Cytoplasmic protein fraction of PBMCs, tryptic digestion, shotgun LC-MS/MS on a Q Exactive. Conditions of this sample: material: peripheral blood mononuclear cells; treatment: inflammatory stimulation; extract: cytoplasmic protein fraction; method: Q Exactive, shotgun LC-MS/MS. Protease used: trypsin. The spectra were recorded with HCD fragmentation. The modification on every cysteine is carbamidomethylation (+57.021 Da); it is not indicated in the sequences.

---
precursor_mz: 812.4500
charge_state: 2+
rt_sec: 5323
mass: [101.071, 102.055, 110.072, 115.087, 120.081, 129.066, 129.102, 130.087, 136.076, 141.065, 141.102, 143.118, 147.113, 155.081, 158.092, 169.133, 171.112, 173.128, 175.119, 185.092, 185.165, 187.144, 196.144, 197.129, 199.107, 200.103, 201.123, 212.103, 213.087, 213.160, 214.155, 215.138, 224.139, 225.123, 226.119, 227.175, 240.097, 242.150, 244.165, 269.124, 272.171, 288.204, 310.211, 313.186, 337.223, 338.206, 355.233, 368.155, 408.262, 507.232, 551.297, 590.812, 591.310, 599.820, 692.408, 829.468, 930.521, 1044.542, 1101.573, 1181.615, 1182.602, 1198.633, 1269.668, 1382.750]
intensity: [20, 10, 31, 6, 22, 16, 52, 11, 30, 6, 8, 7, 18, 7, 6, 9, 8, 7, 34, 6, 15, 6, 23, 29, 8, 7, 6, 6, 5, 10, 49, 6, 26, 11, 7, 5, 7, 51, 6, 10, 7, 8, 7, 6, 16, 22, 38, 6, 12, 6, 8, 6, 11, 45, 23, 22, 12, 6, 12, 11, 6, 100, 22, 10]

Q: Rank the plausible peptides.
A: QLLAPGNTHGSFLIR (0.99)

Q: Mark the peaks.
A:
- 175.12: y1
- 288.20: y2
- 692.41: y6
- 829.47: y7
- 930.52: y8
- 1101.57: y10
- 551.30: y10^2
- 1198.63: y11
- 599.82: y11^2
- 1269.67: y12
- 1382.75: y13
- 242.15: b2
- 355.23: b3
- 158.09: y1-NH3
- 1181.62: y11-NH3
- 590.81: y11-H2O^2
- 591.31: y11-NH3^2
- 224.14: b2-H2O
- 225.12: b2-NH3
- 337.22: b3-H2O
- 338.21: b3-NH3
- 408.26: b4-H2O
- 101.07: a1
- 214.16: a2
- 155.08: int. PG
- 226.12: int. APG
- 227.18: int. LL
- 269.12: int. PGN
- 507.23: int. PGNTH
- 110.07: imm H
- 120.08: imm F

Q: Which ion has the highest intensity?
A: m/z 1198.633 represents y11, namely the last 11 residues (PGNTHGSFLIR), charge 1+.

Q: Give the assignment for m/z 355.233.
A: The ion observed at m/z 355.233 is b3. It represents the first 3 residues (QLL), charge 1+.

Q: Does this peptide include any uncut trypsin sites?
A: Zero missed sites.